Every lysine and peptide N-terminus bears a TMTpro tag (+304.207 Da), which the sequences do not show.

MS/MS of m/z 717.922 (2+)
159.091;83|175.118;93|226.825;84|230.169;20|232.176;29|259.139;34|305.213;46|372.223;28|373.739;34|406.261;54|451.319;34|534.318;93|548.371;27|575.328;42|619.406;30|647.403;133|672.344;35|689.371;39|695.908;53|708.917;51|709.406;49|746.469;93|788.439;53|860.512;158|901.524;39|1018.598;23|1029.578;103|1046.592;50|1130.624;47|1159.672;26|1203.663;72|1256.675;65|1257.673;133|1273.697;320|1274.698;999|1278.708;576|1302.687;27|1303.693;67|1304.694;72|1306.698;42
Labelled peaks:
m/z 175.118: y1
m/z 575.328: y4
m/z 689.371: y5
m/z 788.439: y6
m/z 901.524: y7
m/z 1029.578: y8
m/z 406.261: b1
m/z 534.318: b2
m/z 647.403: b3
m/z 746.469: b4
m/z 860.512: b5
m/z 1046.592: b6
m/z 1159.672: b7
m/z 259.139: y2-NH3
m/z 372.223: y3-NH3
m/z 672.344: y5-NH3
m/z 619.406: a3
m/z 1018.598: a6
m/z 708.917: parent-H2O²⁺
m/z 709.406: parent-NH3²⁺
m/z 159.091: immonium W
m/z 305.213: intact tag
Leading candidate: TQIVNWLTR - 0.99
Bonds covered: 8 of 8; Order not shown by the fragments: none

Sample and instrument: The digestion used trypsin. The measurements were made on Orbitrap Fusion Lumos.